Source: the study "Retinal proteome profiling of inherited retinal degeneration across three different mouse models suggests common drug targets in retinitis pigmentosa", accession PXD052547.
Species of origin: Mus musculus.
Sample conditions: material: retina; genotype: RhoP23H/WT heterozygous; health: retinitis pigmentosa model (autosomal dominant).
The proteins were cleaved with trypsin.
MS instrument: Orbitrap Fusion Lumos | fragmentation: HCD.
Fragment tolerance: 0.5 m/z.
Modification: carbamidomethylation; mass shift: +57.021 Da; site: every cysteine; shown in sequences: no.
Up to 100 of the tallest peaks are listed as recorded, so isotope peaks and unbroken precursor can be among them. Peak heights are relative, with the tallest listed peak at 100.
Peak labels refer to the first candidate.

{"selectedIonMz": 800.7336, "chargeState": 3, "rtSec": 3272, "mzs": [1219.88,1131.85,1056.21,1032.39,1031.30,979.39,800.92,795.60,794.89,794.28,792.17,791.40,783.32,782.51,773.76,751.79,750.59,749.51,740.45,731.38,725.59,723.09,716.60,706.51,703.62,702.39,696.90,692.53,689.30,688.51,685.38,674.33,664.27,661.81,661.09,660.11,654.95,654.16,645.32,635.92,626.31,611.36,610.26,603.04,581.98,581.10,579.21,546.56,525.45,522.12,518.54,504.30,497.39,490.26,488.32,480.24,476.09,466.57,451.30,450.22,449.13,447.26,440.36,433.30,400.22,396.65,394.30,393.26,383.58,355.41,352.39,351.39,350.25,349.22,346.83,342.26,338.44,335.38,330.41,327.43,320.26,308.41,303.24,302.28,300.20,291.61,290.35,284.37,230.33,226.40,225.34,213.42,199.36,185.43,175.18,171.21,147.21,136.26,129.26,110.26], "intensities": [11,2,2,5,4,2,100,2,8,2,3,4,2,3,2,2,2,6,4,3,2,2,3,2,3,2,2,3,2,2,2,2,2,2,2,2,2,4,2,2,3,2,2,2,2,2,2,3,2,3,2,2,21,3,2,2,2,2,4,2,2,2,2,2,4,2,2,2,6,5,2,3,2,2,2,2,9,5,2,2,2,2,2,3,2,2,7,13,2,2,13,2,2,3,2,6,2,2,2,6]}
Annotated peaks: 110.26 = Imm-H | 129.26 = y1-H2O | 147.21 = y1 | 225.34 = b2 | 230.33 = y2-H2O | 290.35 = b6++ | 320.26 = b3-H2O | 335.38 = y3 | 338.44 = b3 | 346.83 = b7++ | 433.30 = y4-NH3 | 504.30 = b5-H2O | 661.81 = y12++ | 692.53 = b7 | 749.51 = b8 | 750.59 = b8 M+1 | 791.40 = y7 | 794.89 = p-H2O+++ | 979.39 = y9 | 1131.85 = y22++
Matches: {"HSLPSGLGLSETQITSHGFDSTK selected as M+1": "moderate", "HSLPSGLGLSETQ[Deamidated]ITSHGFDSTK": "very low"}
Protein match: Arfaptin-1 (Arfip1, G5E8V9)
Organism: Mus musculus